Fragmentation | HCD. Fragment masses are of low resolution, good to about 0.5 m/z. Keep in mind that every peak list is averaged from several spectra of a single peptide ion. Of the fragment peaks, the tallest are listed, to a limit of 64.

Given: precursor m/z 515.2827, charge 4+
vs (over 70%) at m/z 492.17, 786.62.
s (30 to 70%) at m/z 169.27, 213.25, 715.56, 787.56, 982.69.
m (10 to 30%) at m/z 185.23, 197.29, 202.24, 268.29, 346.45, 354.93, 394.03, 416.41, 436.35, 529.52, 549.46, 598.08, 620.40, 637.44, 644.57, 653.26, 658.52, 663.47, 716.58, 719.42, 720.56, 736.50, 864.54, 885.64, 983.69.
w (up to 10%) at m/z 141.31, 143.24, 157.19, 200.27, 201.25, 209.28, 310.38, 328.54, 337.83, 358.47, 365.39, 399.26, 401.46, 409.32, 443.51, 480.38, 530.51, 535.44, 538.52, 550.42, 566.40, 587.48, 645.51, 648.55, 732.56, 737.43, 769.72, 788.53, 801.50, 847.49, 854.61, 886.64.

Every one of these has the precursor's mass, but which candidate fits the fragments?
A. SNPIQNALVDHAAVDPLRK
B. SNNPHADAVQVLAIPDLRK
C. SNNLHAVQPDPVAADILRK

C, namely SNNLHAVQPDPVAADILRK. Compare the matched b and y ions: 6 for A, 8 for B and 22 for C.

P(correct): 0.99
Interpreted peaks: 185.23 -> b2-17 | 202.24 -> b2 | 358.47 -> y6^2+ | 394.03 -> y7^2+ | 416.41 -> y3 | 443.51 -> y8^2+ | 492.17 -> y9^2+ | 529.52 -> y4 | 530.51 -> y4 isotope | 549.46 -> y10^2+ | 566.40 -> b5 | 587.48 -> b11^2+ | 598.08 -> y11^2+ | 620.40 -> b6-17 | 637.44 -> b6 | 644.57 -> y5 | 645.51 -> y5 isotope | 663.47 -> b13-18^2+ | 715.56 -> y6 | 716.58 -> y6 isotope | 719.42 -> b7-17 | 736.50 -> b7 | 737.43 -> b7 isotope | 786.62 -> y7 | 787.56 -> y7 isotope | 847.49 -> b8-17 | 864.54 -> b8 | 885.64 -> y8 | 886.64 -> y8 isotope | 982.69 -> y9 | 983.69 -> y9 isotope